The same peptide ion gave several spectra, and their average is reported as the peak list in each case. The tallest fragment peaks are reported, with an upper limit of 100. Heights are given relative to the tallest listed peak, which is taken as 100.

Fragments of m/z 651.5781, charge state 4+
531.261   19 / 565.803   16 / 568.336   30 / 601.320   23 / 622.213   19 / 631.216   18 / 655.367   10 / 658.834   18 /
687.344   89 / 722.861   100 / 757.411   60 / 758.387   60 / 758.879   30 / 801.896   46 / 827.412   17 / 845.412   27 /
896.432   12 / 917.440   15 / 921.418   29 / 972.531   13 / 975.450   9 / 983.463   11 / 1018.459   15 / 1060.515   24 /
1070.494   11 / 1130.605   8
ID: LQGVGISDGSSSAAGDASASKPEEVKR, probability 0.99
Molecular formula: C106H179N33O43
Intensity explained: 84%
Cleavages seen: 14 of 26
Peak assignments:
565.803: y(10)^2
568.336: b(6)
601.320: y(11)^2
655.367: b(7)
658.834: y(12)^2
687.344: y(13)^2
722.861: y(14)^2
757.411: y(6)
758.387: y(15)^2
758.879: y(15)^2 isotope
801.896: y(16)^2
827.412: b(9)
845.412: y(17)^2
896.432: b(10)-H2O
917.440: y(19)^2
972.531: y(8)
983.463: b(11)-H2O
1018.459: y(21)^2
1070.494: b(12)-H2O
1130.605: y(10)

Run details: Sample from Zea mays. Fragment ions were generated by CID.